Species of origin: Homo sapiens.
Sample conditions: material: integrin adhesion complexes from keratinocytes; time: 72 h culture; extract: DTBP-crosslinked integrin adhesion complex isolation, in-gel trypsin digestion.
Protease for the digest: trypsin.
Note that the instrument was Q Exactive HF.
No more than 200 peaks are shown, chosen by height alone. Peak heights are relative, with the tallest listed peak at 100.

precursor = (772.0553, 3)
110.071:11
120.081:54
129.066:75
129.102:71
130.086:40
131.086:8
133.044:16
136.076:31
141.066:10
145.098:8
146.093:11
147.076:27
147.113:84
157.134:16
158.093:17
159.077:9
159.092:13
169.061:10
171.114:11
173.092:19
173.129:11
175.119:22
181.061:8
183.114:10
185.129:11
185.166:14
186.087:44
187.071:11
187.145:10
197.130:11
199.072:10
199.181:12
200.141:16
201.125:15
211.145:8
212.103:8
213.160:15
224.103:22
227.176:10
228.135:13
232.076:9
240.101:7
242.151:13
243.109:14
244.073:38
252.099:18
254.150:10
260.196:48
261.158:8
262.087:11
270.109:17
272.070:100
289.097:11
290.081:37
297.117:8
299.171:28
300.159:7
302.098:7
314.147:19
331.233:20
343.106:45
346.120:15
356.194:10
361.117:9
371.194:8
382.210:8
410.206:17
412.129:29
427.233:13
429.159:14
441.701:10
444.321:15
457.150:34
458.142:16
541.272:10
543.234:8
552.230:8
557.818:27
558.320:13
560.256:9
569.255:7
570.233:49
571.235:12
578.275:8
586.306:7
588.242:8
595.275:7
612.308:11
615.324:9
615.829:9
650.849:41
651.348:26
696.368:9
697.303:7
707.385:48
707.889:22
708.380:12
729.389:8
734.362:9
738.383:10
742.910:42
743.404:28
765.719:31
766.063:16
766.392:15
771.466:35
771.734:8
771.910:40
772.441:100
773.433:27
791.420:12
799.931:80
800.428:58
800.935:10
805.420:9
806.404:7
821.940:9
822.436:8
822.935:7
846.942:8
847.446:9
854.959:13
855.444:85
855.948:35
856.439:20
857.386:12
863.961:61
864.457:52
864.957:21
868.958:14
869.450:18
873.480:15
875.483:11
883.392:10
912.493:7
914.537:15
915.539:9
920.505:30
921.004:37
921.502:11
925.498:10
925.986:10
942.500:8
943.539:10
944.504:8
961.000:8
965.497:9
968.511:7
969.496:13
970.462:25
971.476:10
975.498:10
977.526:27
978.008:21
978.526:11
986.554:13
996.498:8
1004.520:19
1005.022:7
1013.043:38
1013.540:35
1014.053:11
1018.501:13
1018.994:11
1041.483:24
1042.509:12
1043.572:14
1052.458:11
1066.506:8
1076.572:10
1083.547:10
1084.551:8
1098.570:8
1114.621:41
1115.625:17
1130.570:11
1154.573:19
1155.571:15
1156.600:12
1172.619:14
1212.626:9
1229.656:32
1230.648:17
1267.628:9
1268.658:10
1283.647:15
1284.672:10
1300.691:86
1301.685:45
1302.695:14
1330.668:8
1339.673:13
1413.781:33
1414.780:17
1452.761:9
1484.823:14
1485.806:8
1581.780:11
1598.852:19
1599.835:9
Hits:
* Q(deam)C(cam)ANLQNAIADAEQRGELALK | 0.98
Modifications: deamidation on Q1 and carbamidomethylation on C2; Mass error: +2.5 ppm; Matched intensity: 56%; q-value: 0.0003; Protein match: Keratin, type II cytoskeletal 5 (KRT5, P13647); Protein positions: 406-426; Taxon: Homo sapiens; Order not shown by the fragments: Q1-C2, Q14-E17
Marked peaks: 272.070: b2-H2O; 1300.691: y12; 855.444: y16-NH3^2+; 147.113: y1; 799.931: y15^2+; 129.102: y1-H2O; 863.961: y16^2+; 800.428: y15^2+ M+1; 864.457: y16^2+ M+1; 570.233: b5-H2O; 260.196: y2; 707.385: y13^2+; 1301.685: y12 M+1; 343.106: b3-H2O; 186.087: internal AN; 742.910: y14^2+; 1114.621: y10; 650.849: y12^2+; 130.086: y1-NH3; 1013.043: y19^2+; 290.081: b2; 921.004: y17^2+ M+1; 1013.540: y19^2+ M+1; 855.948: y16-NH3^2+ M+1; 457.150: b4-H2O; 1413.781: y13; 1229.656: y11; 920.505: y17^2+; 299.171: internal ANL; 977.526: y18^2+; 557.818: y10^2+; 651.348: y12^2+ M+1; 707.889: y13^2+ M+1; 864.957: y16^2+ M+2; 331.233: y3; 314.147: internal QNA; 1004.520: y19-NH3^2+; 1598.852: y15; 1115.625: y10 M+1; 158.093: internal AN-CO; 1414.780: y13 M+1; 458.142: b4-NH3; 766.063: precursor-H2O^3+; 200.141: internal NL-CO; 157.134: internal AI-CO; 133.044: imm. C(cam); 346.120: internal C(cam)AN; 444.321: y4; 914.537: y8; 1283.647: y12-NH3; 766.392: precursor-H2O^3+ M+1; 1302.695: y12 M+2; 1484.823: y14; 1043.572: y9; 243.109: internal QN; 242.151: internal LQ; 228.135: internal NL; 854.959: y16-H2O^2+; 427.233: internal ANLQ; 558.320: y10^2+ M+1; 571.235: b5-H2O M+1; 791.420: y15-NH3^2+; 185.129: internal AI; 262.087: a2; 921.502: y17^2+ M+2; 187.071: internal AD; 800.935: y15^2+ M+2; 356.194: internal NLQ; 615.324: y11^2+; 615.829: y11^2+ M+1; 232.076: internal C(cam)A; 361.117: b3; 1212.626: y11-NH3; 915.539: y8 M+1; 159.077: internal AD-CO; 588.242: b5; 371.194: internal AIAD; 300.159: internal IAD; 1005.022: y19-NH3^2+ M+1; 968.511: y18-H2O^2+